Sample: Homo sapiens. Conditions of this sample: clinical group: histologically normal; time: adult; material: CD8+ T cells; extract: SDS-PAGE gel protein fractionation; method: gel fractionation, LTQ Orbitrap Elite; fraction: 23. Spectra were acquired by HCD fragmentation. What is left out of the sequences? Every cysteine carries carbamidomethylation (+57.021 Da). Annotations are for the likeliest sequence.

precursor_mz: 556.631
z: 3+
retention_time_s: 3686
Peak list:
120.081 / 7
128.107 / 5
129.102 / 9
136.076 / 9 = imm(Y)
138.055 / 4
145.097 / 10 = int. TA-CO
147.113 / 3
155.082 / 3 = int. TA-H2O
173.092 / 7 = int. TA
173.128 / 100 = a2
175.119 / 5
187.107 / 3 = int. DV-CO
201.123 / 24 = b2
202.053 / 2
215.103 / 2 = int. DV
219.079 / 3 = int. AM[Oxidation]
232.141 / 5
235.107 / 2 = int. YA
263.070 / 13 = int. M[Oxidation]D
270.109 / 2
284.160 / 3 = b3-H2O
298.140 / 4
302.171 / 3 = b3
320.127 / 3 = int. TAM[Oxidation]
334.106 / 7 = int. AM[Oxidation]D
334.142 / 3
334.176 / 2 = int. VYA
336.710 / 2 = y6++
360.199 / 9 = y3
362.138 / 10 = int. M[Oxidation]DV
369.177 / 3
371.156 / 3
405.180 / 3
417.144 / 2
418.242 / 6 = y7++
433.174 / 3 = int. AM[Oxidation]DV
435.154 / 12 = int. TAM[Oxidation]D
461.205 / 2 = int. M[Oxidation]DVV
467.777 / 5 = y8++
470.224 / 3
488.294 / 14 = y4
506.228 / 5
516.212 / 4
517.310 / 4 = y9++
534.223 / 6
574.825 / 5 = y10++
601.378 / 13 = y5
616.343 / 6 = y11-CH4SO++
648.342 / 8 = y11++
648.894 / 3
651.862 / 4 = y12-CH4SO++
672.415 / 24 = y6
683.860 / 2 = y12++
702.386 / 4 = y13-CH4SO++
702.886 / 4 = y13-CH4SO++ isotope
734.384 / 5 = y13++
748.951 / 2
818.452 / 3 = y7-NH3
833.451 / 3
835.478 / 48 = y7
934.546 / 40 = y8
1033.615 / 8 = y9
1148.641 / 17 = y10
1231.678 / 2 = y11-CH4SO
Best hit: TVTAM[Oxidation]DVVYALKRQG
Assignment confidence: high, 99%
Calculated monoisotopic mass: 1666.8712 Da